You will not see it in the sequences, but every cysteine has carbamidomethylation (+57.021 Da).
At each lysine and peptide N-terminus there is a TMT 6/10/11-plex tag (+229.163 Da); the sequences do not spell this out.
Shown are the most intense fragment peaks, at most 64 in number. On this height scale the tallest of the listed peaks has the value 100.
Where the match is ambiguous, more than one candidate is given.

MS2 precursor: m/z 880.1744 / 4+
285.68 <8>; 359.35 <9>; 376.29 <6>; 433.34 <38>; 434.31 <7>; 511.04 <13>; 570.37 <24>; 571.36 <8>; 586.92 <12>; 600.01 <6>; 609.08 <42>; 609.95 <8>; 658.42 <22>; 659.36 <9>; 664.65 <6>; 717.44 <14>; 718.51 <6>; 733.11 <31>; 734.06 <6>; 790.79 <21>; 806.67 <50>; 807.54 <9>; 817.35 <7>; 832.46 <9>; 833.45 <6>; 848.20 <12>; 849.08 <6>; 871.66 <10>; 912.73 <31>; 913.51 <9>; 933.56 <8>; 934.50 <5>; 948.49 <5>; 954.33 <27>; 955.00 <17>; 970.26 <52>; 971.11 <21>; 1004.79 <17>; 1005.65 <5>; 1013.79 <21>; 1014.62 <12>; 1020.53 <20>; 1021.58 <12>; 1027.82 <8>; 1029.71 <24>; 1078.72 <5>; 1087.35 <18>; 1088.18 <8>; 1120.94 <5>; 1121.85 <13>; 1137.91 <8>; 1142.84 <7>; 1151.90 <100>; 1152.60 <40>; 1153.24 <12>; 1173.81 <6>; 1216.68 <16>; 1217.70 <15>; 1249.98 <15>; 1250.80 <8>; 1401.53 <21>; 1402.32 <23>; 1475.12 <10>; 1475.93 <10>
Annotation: 376.29 [y1 +K], 433.34 [y2 +G], 570.37 [y3 +H], 285.68 [y3²⁺], 717.44 [y4 +F], 832.46 [y5 +D], 933.56 [y6 +T], 1020.53 [y7 +S], 511.04 [y7²⁺], 1216.68 [y9 +PV], 609.08 [y9²⁺], 848.20 [y13²⁺], 1027.82 [y16²⁺ +FPD], 1173.81 [y18²⁺ +YE], 658.42 [b4], 586.92 [b8²⁺], 733.11 [b10²⁺ +YE], 806.67 [b11²⁺ +F], 912.73 [b13²⁺ +PD], 970.26 [b14²⁺ +D], 1013.79 [b15²⁺ +S], 1087.35 [b16²⁺ +F], 1151.90 [b17²⁺ +E], 1249.98 [b19²⁺ +PV], 1401.53 [b22²⁺ +STD], 1475.12 [b23²⁺ +F], 359.35 [y4²⁺ or y1-NH3], 954.33 [y22³⁺ or y15²⁺], 434.31 [y2+i], 571.36 [y3+i], 659.36 [b4+i], 718.51 [y4+i], 833.45 [y5+i], 934.50 [y6+i], 1021.58 [y7+i], 1217.70 [y9+i]
Best hit: TVLDNERDYEFPDDSFEPVSTDFHGK [very strong, 99%]
Molecular formula: C151[13C]8H231N35[15N]2O53
Precursor mass error: -1.2 ppm
Explained intensity: 68%
Bond coverage: 16 of 25
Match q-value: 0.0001
Protein: ATP-binding cassette, subfamily A (ABC1), member 8a (Abca8a, D3ZCF8)
Protein positions: 458-483
Organism: Rattus norvegicus
Observed mass: 3516.668 Da
Order not shown by the fragments: T1-D4, N5-D8, Y9-E10, P12-D13, P18-V19

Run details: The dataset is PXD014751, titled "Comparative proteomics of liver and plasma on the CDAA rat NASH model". This one is from Rattus norvegicus. Cleavage enzyme: trypsin. Note that the data were acquired on Orbitrap Fusion Lumos with CID fragmentation. Fragments were measured at unit resolution, so match them within 0.5 m/z.